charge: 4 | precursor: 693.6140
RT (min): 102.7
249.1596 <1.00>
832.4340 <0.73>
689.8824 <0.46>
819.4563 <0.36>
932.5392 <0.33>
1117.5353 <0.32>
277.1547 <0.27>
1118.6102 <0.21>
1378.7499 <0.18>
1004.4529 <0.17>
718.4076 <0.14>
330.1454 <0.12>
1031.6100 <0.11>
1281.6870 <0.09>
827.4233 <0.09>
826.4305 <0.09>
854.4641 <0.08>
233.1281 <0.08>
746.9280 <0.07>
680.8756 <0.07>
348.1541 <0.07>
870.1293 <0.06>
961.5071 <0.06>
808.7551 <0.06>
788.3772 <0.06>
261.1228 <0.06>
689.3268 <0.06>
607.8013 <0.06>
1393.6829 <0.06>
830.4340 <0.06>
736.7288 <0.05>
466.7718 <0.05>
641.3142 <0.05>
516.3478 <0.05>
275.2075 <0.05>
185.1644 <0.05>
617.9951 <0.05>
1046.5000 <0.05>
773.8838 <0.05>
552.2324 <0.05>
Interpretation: YIASETGKDVSELPYSVLTSDQLKK, probability 99%
Modified residues: none
Theoretical neutral mass: 2770.4277 Da
Bond coverage: 13 of 24
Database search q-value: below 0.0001
Protein match: Diaminopropionate ammonia-lyase (dpaL, A0A3E2VBI3)
Neutral mass: 2770.427 Da
Residues whose order the peaks leave open: S4-E5, T6-K8, D9-V10, S11-L13, P14-S16, S20-D21, Q22-L23
Annotated peaks:
- 275.21: y2
- 516.35: y4
- 718.41: y6
- 819.46: y7
- 932.54: y8
- 466.77: y8^2
- 1031.61: y9
- 1378.75: y12
- 689.88: y12^2
- 854.46: y15^2
- 961.51: y17^2
- 736.73: y20^3
- 808.76: y22^3
- 832.43: y23^3
- 870.13: y24^3
- 277.15: b2
- 1393.68: b13
- 680.88: y12-H2O^2
- 249.16: a2
- 233.13: PY-CO internal
- 261.12: PY internal
- 330.15: PYS-H2O internal
- 348.15: PYS internal

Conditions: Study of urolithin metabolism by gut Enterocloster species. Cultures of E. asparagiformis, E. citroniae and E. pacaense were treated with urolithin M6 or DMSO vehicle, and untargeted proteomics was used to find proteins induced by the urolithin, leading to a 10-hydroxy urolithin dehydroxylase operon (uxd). Sample details: material: cell lysate; treatment: vehicle (DMSO); time: 4 h. The digesting enzyme was trypsin. The instrument used was Orbitrap Fusion.